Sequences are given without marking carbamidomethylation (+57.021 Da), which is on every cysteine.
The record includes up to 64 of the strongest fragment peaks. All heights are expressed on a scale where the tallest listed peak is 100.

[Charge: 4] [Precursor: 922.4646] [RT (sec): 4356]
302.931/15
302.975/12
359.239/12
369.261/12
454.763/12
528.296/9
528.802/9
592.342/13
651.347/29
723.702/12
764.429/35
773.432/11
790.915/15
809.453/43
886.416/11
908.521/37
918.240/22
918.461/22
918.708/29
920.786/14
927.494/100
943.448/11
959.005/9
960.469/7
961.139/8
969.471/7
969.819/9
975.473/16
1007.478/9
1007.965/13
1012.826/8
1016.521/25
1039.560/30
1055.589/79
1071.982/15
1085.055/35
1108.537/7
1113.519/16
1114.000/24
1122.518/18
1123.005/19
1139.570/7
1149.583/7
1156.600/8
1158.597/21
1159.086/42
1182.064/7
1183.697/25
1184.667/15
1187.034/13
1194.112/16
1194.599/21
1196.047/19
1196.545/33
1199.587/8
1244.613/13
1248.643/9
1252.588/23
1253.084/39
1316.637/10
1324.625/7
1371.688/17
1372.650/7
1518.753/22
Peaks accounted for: 359.239 is y3 +IAR | 651.347 is y5 +YE | 764.429 is y6 +L | 927.494 is y7 +Y | 1055.589 is y8 +K | 528.296 is y8^2+ | 1183.697 is y9 +K | 592.342 is y9^2+ | 959.005 is y15^2+ | 1016.521 is y16^2+ +D | 1085.055 is y17^2+ +H | 723.702 is y17^3+ | 1158.597 is y18^2+ +F | 1194.112 is y19^2+ +A | 1244.613 is y20^2+ +T | 1324.625 is y21^2+ +C | 369.261 is b3 +LVR | 809.453 is b7 | 908.521 is b8 +V | 454.763 is b8^2+ | 1039.560 is b9 +M | 1199.587 is b10 +C | 1371.688 is b12 +TA | 1518.753 is b13 +F | 1007.478 is b17^2+ | 1071.982 is b18^2+ +E | 1122.518 is b19^2+ +T | 1196.047 is b20^2+ +F | 1252.588 is b21^2+ +L | 1316.637 is b22^2+ +K | 920.786 is b23^3+ +K | 1012.826 is b25^3+ +YL | 1149.583 is y18-18^2+ | 1113.519 is b19-18^2+ | 1114.000 is b19-17^2+ | 1187.034 is b20-18^2+ | 528.802 is y8^2+ M+1 | 1196.545 is b20^2+ M+1 | 1253.084 is b21^2+ M+1
Match: LVRPEVDVMCTAFHDNEETFLKKYLYEIAR
Confidence: near certain, 99%
Chemical formula: C166H256N42O49S2; Theoretical neutral mass: 3685.8273 Da; Share of listed intensity explained: 71%; Backbone bonds with an ion: 20 of 29; From protein: Albumin (ALB, P02768); Protein positions: 139-168

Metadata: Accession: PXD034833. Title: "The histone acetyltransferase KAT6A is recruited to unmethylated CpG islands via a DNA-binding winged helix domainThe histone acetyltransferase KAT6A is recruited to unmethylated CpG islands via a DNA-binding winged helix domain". Material from Homo sapiens was analysed. The sample: strain: HEK293; material: cells; extract: FLAG immunoprecipitation. Digestion protease: trypsin. MS/MS on Q Exactive HF, fragmentation by HCD.